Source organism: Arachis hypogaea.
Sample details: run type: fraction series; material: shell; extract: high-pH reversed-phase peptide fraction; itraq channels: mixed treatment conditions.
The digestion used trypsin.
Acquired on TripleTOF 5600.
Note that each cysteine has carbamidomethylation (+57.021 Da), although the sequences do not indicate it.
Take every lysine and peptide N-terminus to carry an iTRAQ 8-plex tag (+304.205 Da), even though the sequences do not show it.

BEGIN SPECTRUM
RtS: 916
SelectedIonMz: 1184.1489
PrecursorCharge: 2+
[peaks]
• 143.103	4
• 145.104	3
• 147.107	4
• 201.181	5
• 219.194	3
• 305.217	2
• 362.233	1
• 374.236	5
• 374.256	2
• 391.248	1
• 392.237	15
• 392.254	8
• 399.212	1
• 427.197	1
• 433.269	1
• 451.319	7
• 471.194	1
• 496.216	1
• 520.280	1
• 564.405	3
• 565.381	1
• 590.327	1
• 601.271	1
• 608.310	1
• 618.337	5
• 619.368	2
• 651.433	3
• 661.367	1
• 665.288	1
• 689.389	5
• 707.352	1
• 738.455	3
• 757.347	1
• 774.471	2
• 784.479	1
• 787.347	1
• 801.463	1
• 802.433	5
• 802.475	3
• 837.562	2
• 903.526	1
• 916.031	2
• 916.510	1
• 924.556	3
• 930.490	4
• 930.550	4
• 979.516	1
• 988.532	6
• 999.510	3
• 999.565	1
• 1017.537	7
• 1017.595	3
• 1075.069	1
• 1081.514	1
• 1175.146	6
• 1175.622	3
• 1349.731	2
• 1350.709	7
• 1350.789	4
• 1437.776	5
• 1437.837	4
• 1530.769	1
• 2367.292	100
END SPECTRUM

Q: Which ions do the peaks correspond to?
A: 451.32 (y1 +K), 564.41 (y2 +L), 651.43 (y3 +S), 738.46 (y4 +S), 837.56 (y5 +V), 924.56 (y6 +S), 1350.79 (y10), 1437.78 (y11 +S), 988.53 (y16++), 392.24 (b1 +S), 618.34 (b3 +PE), 689.39 (b4 +A), 802.48 (b5 +L), 930.49 (b6 +Q), 1017.54 (b7 +S), 1530.77 (b12), 979.52 (y16-H2O++), 784.48 (b5-H2O), 999.57 (b7-H2O), 590.33 (a3), 774.47 (a5), 1175.15 (precursor-H2O++), 1175.62 (precursor-NH3++), 2367.29 (precursor), 427.20 (PQSN internal), 305.22 (tag ion)

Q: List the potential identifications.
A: SPEALQSPQSNSVSSLK [99%]